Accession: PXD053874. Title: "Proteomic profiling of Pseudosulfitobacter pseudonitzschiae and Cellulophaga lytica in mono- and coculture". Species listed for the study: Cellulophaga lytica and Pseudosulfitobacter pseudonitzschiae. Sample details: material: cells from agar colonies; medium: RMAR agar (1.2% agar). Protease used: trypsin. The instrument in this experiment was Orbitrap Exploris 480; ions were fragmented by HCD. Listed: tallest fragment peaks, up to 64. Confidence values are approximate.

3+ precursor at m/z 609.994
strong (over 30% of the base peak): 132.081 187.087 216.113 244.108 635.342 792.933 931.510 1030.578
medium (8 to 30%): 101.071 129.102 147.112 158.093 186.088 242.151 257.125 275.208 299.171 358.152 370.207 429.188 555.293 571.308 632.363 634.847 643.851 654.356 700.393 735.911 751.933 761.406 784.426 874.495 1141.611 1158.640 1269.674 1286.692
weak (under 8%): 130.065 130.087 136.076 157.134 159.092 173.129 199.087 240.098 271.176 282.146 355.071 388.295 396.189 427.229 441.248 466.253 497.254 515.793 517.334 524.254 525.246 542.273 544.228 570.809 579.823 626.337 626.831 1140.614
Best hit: GWNALQQVGLEDEIKK
Confidence: confident, 99%
Calculated monoisotopic mass: 1826.9527 Da; Share of listed intensity explained: 79%; Backbone bonds with an ion: 14 of 15; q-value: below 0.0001; Protein: Kynurenine 3-monooxygenase (kmo, F0RAN6); Location: 58-73; Protein's organism: Cellulophaga lytica; Observed mass: 1826.960 Da
Peak annotations: 101.071 [imm Q], 129.102 [y1-H2O], 130.087 [y1-NH3], 147.112 [y1], 158.093 [internal NA-CO], 159.092 [imm W], 186.088 [internal NA], 216.113 [a2], 242.151 [internal LQ], 244.108 [b2], 257.125 [internal QQ], 275.208 [y2], 299.171 [internal NAL], 358.152 [b3], 370.207 [internal LQQ], 388.295 [y3], 427.229 [internal NALQ], 429.188 [b4], 441.248 [internal ALQQ], 466.253 [y8²⁺], 515.793 [y9²⁺], 517.334 [y4], 525.246 [b5-NH3], 542.273 [b5], 571.308 [y10-NH3²⁺], 579.823 [y10²⁺], 632.363 [y5], 634.847 [y11-H2O²⁺], 635.342 [y11-NH3²⁺], 643.851 [y11²⁺], 700.393 [y12²⁺], 735.911 [y13²⁺], 761.406 [y6], 784.426 [y14-NH3²⁺], 792.933 [y14²⁺], 874.495 [y7], 931.510 [y8], 1030.578 [y9], 1141.611 [y10-NH3], 1158.640 [y10], 1269.674 [y11-NH3], 1286.692 [y11]